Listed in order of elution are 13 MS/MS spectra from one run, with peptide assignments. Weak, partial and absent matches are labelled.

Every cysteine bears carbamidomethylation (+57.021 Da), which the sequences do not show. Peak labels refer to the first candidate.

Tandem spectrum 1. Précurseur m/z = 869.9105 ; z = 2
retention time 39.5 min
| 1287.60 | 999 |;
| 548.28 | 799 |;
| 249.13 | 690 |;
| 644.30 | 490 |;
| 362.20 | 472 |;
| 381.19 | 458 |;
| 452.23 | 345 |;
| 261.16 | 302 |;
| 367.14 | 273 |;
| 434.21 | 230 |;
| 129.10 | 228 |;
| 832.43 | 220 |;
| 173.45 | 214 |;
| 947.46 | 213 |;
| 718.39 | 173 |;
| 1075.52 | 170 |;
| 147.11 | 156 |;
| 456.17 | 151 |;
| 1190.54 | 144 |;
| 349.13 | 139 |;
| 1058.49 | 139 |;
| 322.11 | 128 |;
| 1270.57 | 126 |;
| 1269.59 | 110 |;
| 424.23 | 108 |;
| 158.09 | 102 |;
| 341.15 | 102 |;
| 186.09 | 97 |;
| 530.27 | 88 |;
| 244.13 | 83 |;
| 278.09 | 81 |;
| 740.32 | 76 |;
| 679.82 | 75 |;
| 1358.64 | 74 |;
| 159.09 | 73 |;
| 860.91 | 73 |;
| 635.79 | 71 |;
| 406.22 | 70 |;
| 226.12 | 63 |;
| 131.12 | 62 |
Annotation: y1-H2O = 129.10, y1 = 147.11, internal-NA-CO = 158.09, imm(W) = 159.09, internal-NA = 186.09, y2-NH3 = 244.13, b2-H2O = 249.13, y2 = 261.16, internal-PDQ = 341.15, y3 = 362.20, b3 = 381.19, a4 = 424.23, b4-H2O = 434.21, b4 = 452.23, internal-PDQD = 456.17, y4-H2O = 530.27, y4 = 548.28, y11-NH3(2+) = 635.79, y11(2+) = 644.30, y12(2+) = 679.82, y6 = 718.39, y7 = 832.43, parent-H2O(2+) = 860.91, y8 = 947.46, y9-NH3 = 1058.49, y9 = 1075.52, y10 = 1190.54, y11-H2O = 1269.59, y11-NH3 = 1270.57, y11 = 1287.60, y12 = 1358.64
Plausible peptides:
1. LH(+15.99)NAPDQDNGIWTNK [likely, 70%]
Precursor neutral mass: 1737.806 Da

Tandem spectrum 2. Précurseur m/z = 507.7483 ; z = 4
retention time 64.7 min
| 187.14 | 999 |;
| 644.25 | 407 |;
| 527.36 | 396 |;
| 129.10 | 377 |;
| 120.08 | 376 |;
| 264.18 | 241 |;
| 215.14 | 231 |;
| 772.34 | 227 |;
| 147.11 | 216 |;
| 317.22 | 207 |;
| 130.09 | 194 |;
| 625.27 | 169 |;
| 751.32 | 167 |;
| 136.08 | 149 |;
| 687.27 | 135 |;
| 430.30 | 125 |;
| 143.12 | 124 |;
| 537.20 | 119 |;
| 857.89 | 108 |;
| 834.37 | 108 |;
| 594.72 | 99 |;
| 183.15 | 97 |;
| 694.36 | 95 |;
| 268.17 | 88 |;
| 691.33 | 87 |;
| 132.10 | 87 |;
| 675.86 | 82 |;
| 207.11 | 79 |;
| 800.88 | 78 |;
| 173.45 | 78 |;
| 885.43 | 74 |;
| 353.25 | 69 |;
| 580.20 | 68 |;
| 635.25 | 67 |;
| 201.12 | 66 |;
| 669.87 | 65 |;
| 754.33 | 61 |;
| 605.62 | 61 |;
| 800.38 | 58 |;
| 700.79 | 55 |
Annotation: imm(F) = 120.08, y1-H2O = 129.10, y1-NH3 = 130.09, y1 = 147.11, a2 = 187.14, b2 = 215.14, y5(2+) = 264.18, internal-PIG = 268.17, y3 = 317.22, y4 = 430.30, y5 = 527.36, y13(2+) = 691.33, b14(2+) = 751.32, y15(2+) = 800.38, y15(2+)+i = 800.88, y16(2+) = 857.89
Plausible peptides:
1. TIVDAFGSGEGWDKPIGLK + a calcium ion in place of two protons (+37.947 Da) (site open) [toss-up, 40%]
Precursor neutral mass: 2026.964 Da

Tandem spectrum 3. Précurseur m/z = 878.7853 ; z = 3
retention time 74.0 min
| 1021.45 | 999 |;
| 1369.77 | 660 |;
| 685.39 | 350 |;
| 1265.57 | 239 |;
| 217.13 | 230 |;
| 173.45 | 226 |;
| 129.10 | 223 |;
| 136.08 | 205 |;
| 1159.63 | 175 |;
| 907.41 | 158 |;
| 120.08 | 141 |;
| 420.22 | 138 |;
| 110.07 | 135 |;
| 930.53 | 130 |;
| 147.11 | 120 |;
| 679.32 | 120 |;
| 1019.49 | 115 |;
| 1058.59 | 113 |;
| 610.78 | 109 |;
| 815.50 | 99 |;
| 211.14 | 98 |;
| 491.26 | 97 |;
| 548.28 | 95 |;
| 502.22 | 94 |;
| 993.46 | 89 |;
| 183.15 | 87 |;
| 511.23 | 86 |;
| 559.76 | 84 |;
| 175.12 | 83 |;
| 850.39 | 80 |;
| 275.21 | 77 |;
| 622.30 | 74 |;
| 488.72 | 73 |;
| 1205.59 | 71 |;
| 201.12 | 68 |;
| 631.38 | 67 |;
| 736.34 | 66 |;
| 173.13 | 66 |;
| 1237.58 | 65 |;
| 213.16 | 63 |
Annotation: -
Plausible peptides: unidentified
Precursor neutral mass: 2633.334 Da

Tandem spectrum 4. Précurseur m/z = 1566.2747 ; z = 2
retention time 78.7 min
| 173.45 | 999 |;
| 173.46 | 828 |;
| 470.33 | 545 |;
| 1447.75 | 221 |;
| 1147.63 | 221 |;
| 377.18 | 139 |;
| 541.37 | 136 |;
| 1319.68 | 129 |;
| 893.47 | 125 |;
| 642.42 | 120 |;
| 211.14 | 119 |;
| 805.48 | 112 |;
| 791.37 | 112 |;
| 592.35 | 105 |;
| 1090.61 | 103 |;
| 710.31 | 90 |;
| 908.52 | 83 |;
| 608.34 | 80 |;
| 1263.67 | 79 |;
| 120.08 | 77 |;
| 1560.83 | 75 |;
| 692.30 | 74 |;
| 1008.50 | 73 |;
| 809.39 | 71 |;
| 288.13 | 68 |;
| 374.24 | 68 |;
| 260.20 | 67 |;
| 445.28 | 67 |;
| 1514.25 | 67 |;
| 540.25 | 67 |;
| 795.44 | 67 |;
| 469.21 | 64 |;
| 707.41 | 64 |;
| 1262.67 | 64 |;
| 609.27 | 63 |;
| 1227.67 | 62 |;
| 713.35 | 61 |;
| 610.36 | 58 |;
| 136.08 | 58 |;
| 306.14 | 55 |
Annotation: imm(F) = 120.08, imm(Y) = 136.08, internal-PL = 211.14, y2 = 260.20, b3-H2O = 288.13, b3 = 306.14, b4 = 377.18, internal-SFAY = 469.21, y4 = 470.33, b5 = 540.25, y5 = 541.37, b6-H2O = 609.27, y6 = 642.42, b7-H2O = 710.31, y7 = 805.48, b8-H2O = 809.39, y10 = 1090.61, y11 = 1147.63, y12 = 1262.67, y12+i = 1263.67, y13 = 1319.68, y15 = 1447.75, y16 = 1560.83
Plausible peptides:
1. ASFAYSTVSDDQSVLLGAGN(+0.98)GPSTYTAPLIK [very likely, 90%]
Monoisotopic mass: 3130.5346 Da
Mass error: +0.1 ppm
Bonds covered: 14 of 30
Precursor neutral mass: 3130.535 Da

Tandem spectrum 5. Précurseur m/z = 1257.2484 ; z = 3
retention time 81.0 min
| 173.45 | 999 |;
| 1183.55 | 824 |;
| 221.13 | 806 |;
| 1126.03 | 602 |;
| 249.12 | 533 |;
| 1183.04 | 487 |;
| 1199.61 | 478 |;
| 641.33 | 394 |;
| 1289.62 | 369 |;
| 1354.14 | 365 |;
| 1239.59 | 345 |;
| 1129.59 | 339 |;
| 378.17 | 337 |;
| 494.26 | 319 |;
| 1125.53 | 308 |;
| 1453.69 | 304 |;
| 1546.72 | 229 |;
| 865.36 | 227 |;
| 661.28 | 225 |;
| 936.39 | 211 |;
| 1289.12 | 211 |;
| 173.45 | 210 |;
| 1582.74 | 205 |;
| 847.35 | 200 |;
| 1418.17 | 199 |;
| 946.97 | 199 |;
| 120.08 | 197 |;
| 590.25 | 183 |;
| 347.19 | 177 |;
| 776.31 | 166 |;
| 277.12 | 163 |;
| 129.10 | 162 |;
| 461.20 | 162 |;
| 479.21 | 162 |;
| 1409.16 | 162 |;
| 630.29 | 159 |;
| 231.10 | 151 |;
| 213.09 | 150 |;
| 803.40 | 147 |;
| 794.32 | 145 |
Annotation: imm(F) = 120.08, y1-H2O = 129.10, internal-ET-H2O = 213.09, a2 = 221.13, internal-ET = 231.10, b2 = 249.12, internal-FE = 277.12, y3 = 347.19, b3 = 378.17, b4-H2O = 461.20, b4 = 479.21, y4 = 494.26, b5-H2O = 590.25, y5 = 641.33, b6-H2O = 661.28, b7-H2O = 776.31, b7 = 794.32, y13(2+) = 803.40, b8-H2O = 847.35, b8 = 865.36, b9 = 936.39, y16(2+) = 946.97, y20(2+) = 1125.53, y20(2+)+i = 1126.03, y21(2+) = 1183.04, y21(2+)+i = 1183.55, y10 = 1199.61, y22(2+) = 1239.59, y23(2+) = 1289.12, y23(2+)+i = 1289.62, y25-NH3(2+) = 1409.16
Plausible peptides:
1. TFETEADAAQEVLN(+0.98)GNADGMVYDKPYNAIFFAEK [very likely, 85%]
Monoisotopic mass: 3768.7141 Da
Mass error: +2.4 ppm
Bonds covered: 16 of 33
Precursor neutral mass: 3768.723 Da

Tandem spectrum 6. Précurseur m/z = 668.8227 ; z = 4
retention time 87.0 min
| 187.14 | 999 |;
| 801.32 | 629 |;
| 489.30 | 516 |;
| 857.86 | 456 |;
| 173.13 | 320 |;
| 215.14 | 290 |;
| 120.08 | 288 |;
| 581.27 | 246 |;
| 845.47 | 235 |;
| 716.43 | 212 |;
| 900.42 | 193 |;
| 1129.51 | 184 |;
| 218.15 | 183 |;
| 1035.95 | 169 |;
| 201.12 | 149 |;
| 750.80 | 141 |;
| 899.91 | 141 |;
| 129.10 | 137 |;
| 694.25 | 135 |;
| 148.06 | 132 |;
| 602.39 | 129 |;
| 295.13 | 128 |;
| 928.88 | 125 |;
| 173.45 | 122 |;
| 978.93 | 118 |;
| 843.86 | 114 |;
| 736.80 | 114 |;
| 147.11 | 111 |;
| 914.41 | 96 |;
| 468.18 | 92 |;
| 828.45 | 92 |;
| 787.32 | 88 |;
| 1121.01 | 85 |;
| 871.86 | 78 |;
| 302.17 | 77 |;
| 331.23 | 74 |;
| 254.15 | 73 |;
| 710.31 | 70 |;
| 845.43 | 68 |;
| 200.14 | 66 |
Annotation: y1-H2O = 129.10, y1 = 147.11, a2 = 187.14, y2-H2O = 200.14, y2-NH3 = 201.12, b2 = 215.14, y2 = 218.15, b3 = 302.17, y3 = 331.23, y5 = 489.30, y6 = 602.39, y7 = 716.43, y8-NH3 = 828.45, y8 = 845.47, y16(2+) = 899.91, y16(2+)+i = 900.42, y21-NH3(2+) = 1121.01, y21(2+) = 1129.51
Plausible peptides:
1. TLSISDSGIGMNEEELIENLGTIAK with a calcium ion in place of two protons (+37.947 Da) (unlocalised) [toss-up, 40%]
Precursor neutral mass: 2671.262 Da

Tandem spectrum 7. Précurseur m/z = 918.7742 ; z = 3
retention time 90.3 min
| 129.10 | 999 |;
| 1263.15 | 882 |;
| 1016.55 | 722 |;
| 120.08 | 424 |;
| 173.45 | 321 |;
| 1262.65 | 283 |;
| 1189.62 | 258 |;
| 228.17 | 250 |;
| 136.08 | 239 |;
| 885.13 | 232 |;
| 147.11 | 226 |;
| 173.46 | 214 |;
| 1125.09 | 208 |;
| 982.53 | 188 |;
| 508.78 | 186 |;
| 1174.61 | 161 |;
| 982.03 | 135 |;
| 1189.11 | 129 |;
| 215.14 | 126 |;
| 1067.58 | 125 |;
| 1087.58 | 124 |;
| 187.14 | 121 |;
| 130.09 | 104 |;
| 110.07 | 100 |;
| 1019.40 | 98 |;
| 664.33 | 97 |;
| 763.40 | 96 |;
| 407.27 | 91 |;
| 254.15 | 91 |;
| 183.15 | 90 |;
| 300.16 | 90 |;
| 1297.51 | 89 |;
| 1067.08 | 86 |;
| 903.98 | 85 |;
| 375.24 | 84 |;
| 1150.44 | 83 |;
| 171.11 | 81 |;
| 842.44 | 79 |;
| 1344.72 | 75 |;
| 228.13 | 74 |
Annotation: imm(F) = 120.08, y1-H2O = 129.10, y1-NH3 = 130.09, y1 = 147.11, a2 = 187.14, b2 = 215.14, y2-H2O = 228.17, internal-PGV = 254.15, y10(2+) = 508.78, y6 = 664.33, y7 = 763.40, y10 = 1016.55, b10 = 1019.40, y11 = 1087.58, b11 = 1150.44, y12 = 1174.61, b12 = 1297.51, y14 = 1344.72
Plausible peptides:
1. TLEDAMN(+0.98)GADMFLGLSAPGVVTGEMVK [likely, 80%]
Precursor neutral mass: 2753.301 Da

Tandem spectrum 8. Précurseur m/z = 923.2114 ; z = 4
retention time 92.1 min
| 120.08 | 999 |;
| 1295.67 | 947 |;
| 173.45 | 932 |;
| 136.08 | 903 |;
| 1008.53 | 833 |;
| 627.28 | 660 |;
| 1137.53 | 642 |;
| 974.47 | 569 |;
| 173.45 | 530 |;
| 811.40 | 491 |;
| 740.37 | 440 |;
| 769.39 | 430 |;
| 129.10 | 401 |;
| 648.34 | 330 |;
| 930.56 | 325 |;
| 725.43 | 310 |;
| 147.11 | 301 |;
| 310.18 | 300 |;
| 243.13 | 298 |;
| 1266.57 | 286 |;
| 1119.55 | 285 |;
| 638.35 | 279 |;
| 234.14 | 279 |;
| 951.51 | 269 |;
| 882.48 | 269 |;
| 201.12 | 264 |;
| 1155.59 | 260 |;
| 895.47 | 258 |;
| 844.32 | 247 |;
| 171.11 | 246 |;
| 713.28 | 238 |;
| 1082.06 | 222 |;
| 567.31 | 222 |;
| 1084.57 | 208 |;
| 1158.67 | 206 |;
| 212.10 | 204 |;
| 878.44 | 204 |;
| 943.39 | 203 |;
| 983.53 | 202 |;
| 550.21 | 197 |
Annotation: imm(F) = 120.08, y1-H2O = 129.10, imm(Y) = 136.08, y1 = 147.11, b2 = 171.11, internal-LE = 243.13, y2 = 310.18, y5 = 627.28, y6 = 740.37, y7 = 811.40, b8 = 930.56, b18(2+) = 951.51, y8 = 974.47, b19(2+) = 1008.53, b20(2+) = 1082.06, y9 = 1137.53, b21(2+) = 1155.59, b10 = 1158.67, y10 = 1266.57
Plausible peptides:
1. VAFFRPVILDGSGADKDINFM(+15.99)LEYYALGMEYK with an M+1 precursor [very likely, 90%]
Monoisotopic mass: 3687.7993 Da
Bonds covered: 15 of 31
Precursor neutral mass: 3688.816 Da (M+1 peak)

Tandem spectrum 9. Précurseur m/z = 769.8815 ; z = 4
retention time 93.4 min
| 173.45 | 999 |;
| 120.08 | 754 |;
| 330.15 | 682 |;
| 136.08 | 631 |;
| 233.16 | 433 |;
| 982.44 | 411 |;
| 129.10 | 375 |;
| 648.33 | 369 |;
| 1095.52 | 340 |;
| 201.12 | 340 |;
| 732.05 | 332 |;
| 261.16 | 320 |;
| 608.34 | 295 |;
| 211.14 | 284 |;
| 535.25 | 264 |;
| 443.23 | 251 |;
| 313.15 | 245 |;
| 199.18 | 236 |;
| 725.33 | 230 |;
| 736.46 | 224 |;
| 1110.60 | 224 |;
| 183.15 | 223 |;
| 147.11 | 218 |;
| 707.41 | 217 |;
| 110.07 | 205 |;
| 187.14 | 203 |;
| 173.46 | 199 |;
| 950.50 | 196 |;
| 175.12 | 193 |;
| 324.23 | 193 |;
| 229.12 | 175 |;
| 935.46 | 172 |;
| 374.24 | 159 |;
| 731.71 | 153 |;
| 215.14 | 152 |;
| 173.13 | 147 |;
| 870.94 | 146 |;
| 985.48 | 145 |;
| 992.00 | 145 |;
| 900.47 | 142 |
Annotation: imm(F) = 120.08, y1-H2O = 129.10, imm(Y) = 136.08, y1 = 147.11, y4 = 374.24, y6 = 608.34, y7 = 707.41, b12-H2O = 1110.60
Plausible peptides:
1. ATGPLGLGQLGYVTAFTSSMDDGEVYAGLGK with an M+1 precursor [toss-up, 60%]
Precursor neutral mass: 3075.497 Da (M+1 peak)

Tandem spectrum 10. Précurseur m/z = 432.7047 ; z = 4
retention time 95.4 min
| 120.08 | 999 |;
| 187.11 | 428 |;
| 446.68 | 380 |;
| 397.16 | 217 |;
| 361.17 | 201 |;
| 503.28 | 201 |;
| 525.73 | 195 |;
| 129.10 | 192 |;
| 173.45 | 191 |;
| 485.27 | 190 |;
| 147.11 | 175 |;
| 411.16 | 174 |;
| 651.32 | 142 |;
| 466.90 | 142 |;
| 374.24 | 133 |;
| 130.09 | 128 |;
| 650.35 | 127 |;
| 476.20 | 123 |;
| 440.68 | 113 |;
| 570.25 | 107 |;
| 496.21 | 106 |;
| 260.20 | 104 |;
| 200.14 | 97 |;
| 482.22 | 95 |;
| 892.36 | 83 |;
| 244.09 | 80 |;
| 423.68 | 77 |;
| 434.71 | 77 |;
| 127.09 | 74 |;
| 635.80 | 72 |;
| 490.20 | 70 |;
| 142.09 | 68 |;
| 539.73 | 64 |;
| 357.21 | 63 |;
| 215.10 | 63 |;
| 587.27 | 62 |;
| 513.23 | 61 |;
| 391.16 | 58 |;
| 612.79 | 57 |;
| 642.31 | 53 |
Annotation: imm(F) = 120.08, y1-H2O = 129.10, y1-NH3 = 130.09, y1 = 147.11, a2 = 187.11, b2 = 215.10, internal-EN = 244.09, y2 = 260.20, y3-NH3 = 357.21, y3 = 374.24, internal-FEN = 391.16, y4-H2O = 485.27, y4 = 503.28, y5 = 650.35
Plausible peptides:
1. DVDPAQMLAVFENLK + a calcium ion in place of two protons (+37.947 Da) (site open) [toss-up, 40%]
Precursor neutral mass: 1726.790 Da

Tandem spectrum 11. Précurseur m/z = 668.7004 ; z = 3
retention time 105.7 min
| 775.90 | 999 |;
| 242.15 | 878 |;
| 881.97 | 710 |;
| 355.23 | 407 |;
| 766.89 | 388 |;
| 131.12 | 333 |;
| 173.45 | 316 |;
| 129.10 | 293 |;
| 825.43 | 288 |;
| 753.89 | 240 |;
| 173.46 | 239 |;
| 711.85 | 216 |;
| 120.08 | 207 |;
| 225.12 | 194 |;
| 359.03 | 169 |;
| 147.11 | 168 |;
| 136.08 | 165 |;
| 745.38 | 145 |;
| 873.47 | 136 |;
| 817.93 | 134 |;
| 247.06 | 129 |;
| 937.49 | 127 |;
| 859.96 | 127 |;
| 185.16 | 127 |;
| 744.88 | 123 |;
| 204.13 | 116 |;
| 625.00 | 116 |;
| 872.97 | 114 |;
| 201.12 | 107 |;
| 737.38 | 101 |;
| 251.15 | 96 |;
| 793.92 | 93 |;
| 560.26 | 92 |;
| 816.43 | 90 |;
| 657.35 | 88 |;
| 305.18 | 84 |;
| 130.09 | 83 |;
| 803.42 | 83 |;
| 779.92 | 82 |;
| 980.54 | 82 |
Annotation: y1-H2O = 129.10, y1-NH3 = 130.09, y1 = 147.11, y4-NH3(2+) = 201.12, y2 = 204.13, b2-NH3 = 225.12, b2 = 242.15, y3 = 305.18, b3 = 355.23, y15-H2O(2+) = 766.89, y15(2+) = 775.90, y16-H2O(2+) = 816.43, y16(2+) = 825.43, y17-H2O(2+) = 872.97, y17-H2O(2+)+i = 873.47, y17(2+) = 881.97, y18-NH3(2+) = 937.49
Plausible peptides:
1. LQLVPTAWDGIIAGLLTGK with a calcium ion in place of two protons (+37.947 Da); the site is not settled [toss-up, 40%]
Precursor neutral mass: 2003.079 Da

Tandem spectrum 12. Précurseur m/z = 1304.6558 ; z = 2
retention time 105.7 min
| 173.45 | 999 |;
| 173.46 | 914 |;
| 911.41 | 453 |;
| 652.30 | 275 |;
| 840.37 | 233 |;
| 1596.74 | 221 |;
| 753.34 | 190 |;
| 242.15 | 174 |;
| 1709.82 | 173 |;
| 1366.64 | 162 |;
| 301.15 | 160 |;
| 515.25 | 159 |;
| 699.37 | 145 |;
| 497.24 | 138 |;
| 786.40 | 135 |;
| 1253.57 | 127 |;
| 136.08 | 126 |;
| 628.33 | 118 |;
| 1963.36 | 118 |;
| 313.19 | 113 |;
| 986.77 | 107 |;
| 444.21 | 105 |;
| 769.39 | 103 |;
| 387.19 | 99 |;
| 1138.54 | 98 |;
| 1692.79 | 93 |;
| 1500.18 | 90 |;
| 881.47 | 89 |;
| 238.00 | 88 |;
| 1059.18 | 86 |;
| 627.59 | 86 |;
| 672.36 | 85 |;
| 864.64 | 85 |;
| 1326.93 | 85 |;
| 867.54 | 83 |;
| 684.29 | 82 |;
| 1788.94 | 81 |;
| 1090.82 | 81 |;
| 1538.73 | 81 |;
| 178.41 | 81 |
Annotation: imm(Y) = 136.08, internal-LQ = 242.15, y3 = 301.15, b3 = 313.19, internal-SDIA = 387.19, internal-LQSD = 444.21, b5-H2O = 497.24, b5 = 515.25, b6 = 628.33, y6 = 652.30, b7 = 699.37, y7 = 753.34, b8 = 786.40, y8 = 840.37, b9-H2O = 881.47, y9 = 911.41, y11 = 1138.54, y12 = 1253.57, y13 = 1366.64, y15 = 1596.74, y16-NH3 = 1692.79, y16 = 1709.82
Plausible peptides:
1. ALQSDIASLLTELDNIASTTSYN(-17.03)GK [likely, 70%]
Precursor neutral mass: 2607.297 Da

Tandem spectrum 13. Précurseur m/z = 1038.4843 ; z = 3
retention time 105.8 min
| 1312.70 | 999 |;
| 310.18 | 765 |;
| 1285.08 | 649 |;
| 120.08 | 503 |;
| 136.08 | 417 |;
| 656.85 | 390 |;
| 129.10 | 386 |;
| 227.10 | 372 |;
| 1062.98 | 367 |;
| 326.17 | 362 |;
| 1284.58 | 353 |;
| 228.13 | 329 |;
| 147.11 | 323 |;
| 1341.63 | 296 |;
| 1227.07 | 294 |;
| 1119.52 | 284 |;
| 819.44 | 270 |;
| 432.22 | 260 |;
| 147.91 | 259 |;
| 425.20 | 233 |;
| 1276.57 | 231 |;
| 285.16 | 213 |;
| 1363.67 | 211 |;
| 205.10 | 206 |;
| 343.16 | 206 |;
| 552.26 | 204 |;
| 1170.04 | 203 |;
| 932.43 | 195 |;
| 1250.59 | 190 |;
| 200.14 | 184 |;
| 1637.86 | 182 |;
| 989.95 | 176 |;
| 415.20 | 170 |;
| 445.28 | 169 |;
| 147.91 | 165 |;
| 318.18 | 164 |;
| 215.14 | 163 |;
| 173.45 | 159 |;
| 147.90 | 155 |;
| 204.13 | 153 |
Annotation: imm(F) = 120.08, y1-H2O = 129.10, imm(Y) = 136.08, y1 = 147.11, internal-IN-CO = 200.14, b2 = 205.10, internal-TI = 215.14, internal-IN = 228.13, internal-GIN = 285.16, y2 = 310.18, b3 = 318.18, internal-NLD = 343.16, b4-NH3 = 415.20, y3 = 425.20, b4 = 432.22, y17(2+) = 1062.98, y18(2+) = 1119.52, y19(2+) = 1170.04, y21-NH3(2+) = 1276.57, y21(2+) = 1285.08, y22(2+) = 1341.63
Plausible peptides:
1. FGINLDN(+0.98)TIFDQFELGYDRSDNIDYK [toss-up, 45%]
2. FGINLDNTIFDQFELGYDRSDNIDYK with an M+1 precursor [long shot, 10%]
Either deamidation, or the instrument picked a heavier isotope.
Precursor neutral mass: 3112.431 Da

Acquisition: Species in the dataset: Sulfurospirillum multivorans and Sulfurospirillum cavolei NBRC 109482. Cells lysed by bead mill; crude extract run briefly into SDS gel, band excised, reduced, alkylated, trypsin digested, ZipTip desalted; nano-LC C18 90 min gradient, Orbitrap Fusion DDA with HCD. Sample details: material: cells; extract: crude extract, short SDS gel cleanup. The enzyme used for digestion was trypsin. Recorded with HCD fragmentation (instrument: Orbitrap Fusion).